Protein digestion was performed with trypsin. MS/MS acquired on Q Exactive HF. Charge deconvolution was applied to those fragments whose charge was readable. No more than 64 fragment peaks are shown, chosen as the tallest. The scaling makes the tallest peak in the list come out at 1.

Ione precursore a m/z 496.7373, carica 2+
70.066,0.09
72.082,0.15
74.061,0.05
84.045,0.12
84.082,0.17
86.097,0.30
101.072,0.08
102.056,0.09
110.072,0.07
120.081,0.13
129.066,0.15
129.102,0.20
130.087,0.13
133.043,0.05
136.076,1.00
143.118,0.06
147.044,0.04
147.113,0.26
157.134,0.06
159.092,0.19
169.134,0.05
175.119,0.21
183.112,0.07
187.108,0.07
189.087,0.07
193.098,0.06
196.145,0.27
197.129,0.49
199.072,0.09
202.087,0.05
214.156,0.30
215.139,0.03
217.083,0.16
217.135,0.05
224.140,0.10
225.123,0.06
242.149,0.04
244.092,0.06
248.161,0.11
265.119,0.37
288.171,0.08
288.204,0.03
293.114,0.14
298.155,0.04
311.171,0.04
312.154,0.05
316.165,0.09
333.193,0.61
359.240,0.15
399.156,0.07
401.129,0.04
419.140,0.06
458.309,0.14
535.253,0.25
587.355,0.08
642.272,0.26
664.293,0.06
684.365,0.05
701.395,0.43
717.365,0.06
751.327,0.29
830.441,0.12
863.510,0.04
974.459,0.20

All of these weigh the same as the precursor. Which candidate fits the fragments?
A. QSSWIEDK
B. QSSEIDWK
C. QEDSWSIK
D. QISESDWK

Option D: QISESDWK.

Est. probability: 0.99
Annotation: 84.045 [E-H2O immonium], 84.082 [K-NH3 immonium], 86.097 [L/I immonium], 101.072 [a1], 102.056 [E immonium], 129.102 [y1-H2O], 130.087 [y1-NH3], 147.113 [y1], 159.092 [W immonium], 214.156 [a2], 224.140 [b2-H2O], 225.123 [b2-NH3], 242.149 [b2], 311.171 [b3-H2O], 312.154 [b3-NH3], 316.165 [y2-NH3], 333.193 [y2], 419.140 [internal-SESD], 535.253 [y4], 642.272 [b6-H2O], 664.293 [y5], 751.327 [y6]